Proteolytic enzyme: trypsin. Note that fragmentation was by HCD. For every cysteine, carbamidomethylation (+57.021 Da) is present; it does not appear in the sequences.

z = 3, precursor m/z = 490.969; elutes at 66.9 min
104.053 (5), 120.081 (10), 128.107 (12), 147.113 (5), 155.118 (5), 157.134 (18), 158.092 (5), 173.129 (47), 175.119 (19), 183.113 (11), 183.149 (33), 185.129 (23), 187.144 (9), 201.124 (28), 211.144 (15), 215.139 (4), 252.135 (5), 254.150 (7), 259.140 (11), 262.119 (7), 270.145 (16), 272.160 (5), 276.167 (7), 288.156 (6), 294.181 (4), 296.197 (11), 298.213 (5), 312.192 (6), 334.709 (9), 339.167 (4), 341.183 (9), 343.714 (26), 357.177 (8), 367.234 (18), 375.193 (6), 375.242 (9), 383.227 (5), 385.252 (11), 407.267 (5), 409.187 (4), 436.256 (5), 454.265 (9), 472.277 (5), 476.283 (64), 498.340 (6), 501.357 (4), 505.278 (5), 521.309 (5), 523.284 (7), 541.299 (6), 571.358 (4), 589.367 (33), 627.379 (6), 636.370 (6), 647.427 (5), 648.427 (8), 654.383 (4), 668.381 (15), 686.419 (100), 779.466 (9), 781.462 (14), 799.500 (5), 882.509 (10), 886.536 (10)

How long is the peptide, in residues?
Residue count: 14.

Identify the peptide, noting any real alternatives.
LALSSLSLPLTVTR [high, 99%]

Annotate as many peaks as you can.
157.134 a2; 158.092 y1-NH3; 173.129 internal-LS-CO; 175.119 y1; 183.113 internal-LS-H2O; 183.149 internal-LP-CO; 185.129 b2; 187.144 internal-LT-CO; 201.124 internal-LS; 211.144 internal-LP; 215.139 internal-LT; 254.150 internal-ALS-H2O; 259.140 y2-NH3; 270.145 internal-LSS-H2O; 272.160 internal-ALS; 276.167 y2; 288.156 internal-LSS; 294.181 internal-PLT-H2O; 298.213 b3; 312.192 internal-PLT; 334.709 y6-H2O++; 343.714 y6++; 367.234 b4-H2O; 454.265 b5-H2O; 472.277 b5; 476.283 y4; 571.358 y5-H2O; 589.367 y5; 654.383 b7-H2O; 686.419 y6; 799.500 y7; 886.536 y8

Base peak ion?
The peak at m/z 686.419 is assigned to y6, which represents the last 6 residues (PLTVTR), charge 1+.